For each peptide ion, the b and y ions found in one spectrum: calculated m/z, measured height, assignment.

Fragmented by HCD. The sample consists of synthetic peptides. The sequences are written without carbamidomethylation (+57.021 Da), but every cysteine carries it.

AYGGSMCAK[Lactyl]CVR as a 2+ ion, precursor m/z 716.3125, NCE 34
[175.119, 89] "y1"|[235.108, 77] "b2"
[274.187, 29] "y2"|[292.129, 24] "b3"
[349.151, 10] "b4"|[436.183, 10] "b5"
[1197.517, 100] "y10"

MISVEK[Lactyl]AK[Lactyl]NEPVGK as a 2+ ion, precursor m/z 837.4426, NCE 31
[147.113, 14] "y1"|[204.134, 62] "y2"
[245.132, 53] "b2"|[303.203, 7] "y3"
[332.164, 34] "b3"|[400.255, 100] "y4"
[422.232, 2] "y7++"|[431.232, 3] "b4"
[457.751, 1] "y8++"|[516.276, 15] "b8++"
[529.298, 11] "y5"|[557.809, 7] "y9++"
[560.275, 8] "b5"|[573.297, 1] "b9++"
[622.330, 4] "y10++"|[637.818, 1] "b10++"
[643.341, 33] "y6"|[671.864, 1] "y11++"
[760.391, 4] "b6"|[764.390, 1] "b13++"
[771.922, 1] "y13++"|[831.428, 6] "b7"
[843.457, 39] "y7"|[914.494, 54] "y8"
[1114.610, 28] "y9"|[1145.587, 2] "b9"
[1243.653, 35] "y10"|[1274.630, 3] "b10"
[1342.721, 16] "y11"|[1429.753, 41] "y12"

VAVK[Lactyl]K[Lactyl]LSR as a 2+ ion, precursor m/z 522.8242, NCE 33
[171.113, 54] "b2"|[175.119, 21] "y1"
[262.151, 18] "y2"|[270.181, 6] "b3"
[375.235, 21] "y3"|[388.237, 20] "y5++"
[437.771, 29] "y6++"|[470.297, 4] "b4"
[473.290, 7] "y7++"|[575.351, 70] "y4"
[775.467, 94] "y5"|[870.529, 8] "b7"
[874.536, 100] "y6"|[945.573, 41] "y7"

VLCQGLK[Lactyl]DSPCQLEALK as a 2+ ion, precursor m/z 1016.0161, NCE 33
[147.113, 77] "y1"|[213.160, 88] "b2"
[260.197, 47] "y2"|[331.234, 100] "y3"
[460.277, 98] "y4"|[558.270, 12] "b5"
[573.361, 72] "y5"|[701.419, 26] "y6"
[1530.783, 35] "y13"

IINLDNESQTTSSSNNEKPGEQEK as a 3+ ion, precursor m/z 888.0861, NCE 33
[147.113, 6] "y1"|[227.175, 44] "b2"
[276.155, 7] "y2"|[341.218, 40] "b3"
[404.214, 7] "y3"|[630.297, 7] "y11++"
[687.331, 100] "y6"|[767.853, 9] "y14++"
[815.426, 15] "y7"|[925.922, 20] "y17++"
[944.468, 5] "y8"|[990.443, 6] "y18++"
[1047.464, 10] "y19++"|[1058.511, 9] "y9"
[1104.978, 8] "y20++"|[1172.554, 4] "y10"
[1218.542, 8] "y22++"|[1259.586, 12] "y11"
[1346.618, 9] "y12"|[1433.650, 17] "y13"
[1534.698, 14] "y14"|[1635.746, 7] "y15"

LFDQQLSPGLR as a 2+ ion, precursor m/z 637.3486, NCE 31
[175.119, 31] "y1"|[261.160, 41] "b2"
[265.158, 1] "y5++"|[288.203, 2] "y2"
[345.224, 7] "y3"|[376.187, 23] "b3"
[385.730, 1] "y7++"|[442.277, 84] "y4"
[449.759, 1] "y8++"|[504.245, 14] "b4"
[529.309, 100] "y5"|[632.304, 21] "b5"
[642.393, 73] "y6"|[770.452, 59] "y7"
[898.510, 31] "y8"|[1013.537, 85] "y9"
[1099.578, 1] "b10"|[1160.606, 13] "y10"

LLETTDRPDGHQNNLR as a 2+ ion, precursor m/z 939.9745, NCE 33
[175.119, 19] "y1"|[227.175, 9] "b2"
[288.203, 4] "y2"|[356.218, 4] "b3"
[402.246, 2] "y3"|[516.289, 4] "y4"
[603.808, 76] "y10++"|[644.347, 3] "y5"
[661.321, 3] "y11++"|[673.340, 3] "b6"
[682.334, 3] "b12++"|[711.845, 3] "y12++"
[739.355, 3] "b13++"|[762.369, 19] "y13++"
[781.406, 4] "y6"|[796.377, 8] "b14++"
[826.890, 3] "y14++"|[829.441, 13] "b7"
[838.428, 100] "y7"|[852.919, 5] "b15++"
[953.455, 3] "y8"|[1041.521, 80] "b9"
[1050.508, 33] "y9"|[1098.543, 3] "b10"
[1235.601, 6] "b11"|[1363.660, 4] "b12"
[1477.703, 2] "b13"|[1591.746, 3] "b14"
[1704.830, 6] "b15"